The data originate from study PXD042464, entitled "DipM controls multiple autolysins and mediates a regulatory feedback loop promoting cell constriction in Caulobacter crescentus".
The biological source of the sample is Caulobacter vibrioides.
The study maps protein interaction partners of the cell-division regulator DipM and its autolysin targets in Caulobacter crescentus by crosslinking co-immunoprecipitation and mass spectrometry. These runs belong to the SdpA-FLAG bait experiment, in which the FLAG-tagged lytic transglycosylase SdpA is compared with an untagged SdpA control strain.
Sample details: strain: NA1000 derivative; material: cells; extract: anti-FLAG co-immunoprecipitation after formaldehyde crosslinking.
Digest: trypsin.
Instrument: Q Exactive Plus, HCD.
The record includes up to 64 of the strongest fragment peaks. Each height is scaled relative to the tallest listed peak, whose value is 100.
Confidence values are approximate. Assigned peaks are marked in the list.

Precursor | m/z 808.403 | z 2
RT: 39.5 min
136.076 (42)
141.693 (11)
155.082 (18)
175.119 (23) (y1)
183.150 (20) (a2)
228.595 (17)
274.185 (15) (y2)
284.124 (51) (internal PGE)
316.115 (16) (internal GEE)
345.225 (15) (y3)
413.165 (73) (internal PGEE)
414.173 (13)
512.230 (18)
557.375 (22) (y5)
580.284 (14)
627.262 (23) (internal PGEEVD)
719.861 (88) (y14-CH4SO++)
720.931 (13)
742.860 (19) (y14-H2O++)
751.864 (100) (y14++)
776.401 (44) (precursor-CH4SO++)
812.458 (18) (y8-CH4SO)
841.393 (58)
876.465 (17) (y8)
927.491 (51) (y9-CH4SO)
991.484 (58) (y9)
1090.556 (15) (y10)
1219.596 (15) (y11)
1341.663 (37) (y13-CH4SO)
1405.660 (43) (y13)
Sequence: IPGEEVDGM(ox)DVIAVR (prob. 99%)
Molecular formula: C68H114N18O25S
Monoisotopic mass: 1614.7923 Da
Bond coverage: 10 of 14
Source protein: Pyruvate dehydrogenase E1 component subunit alpha (pdhA, A0A0H3C8U6)
Position in protein: 220-234
Protein's organism: Caulobacter vibrioides
Neutral mass: 1614.791 Da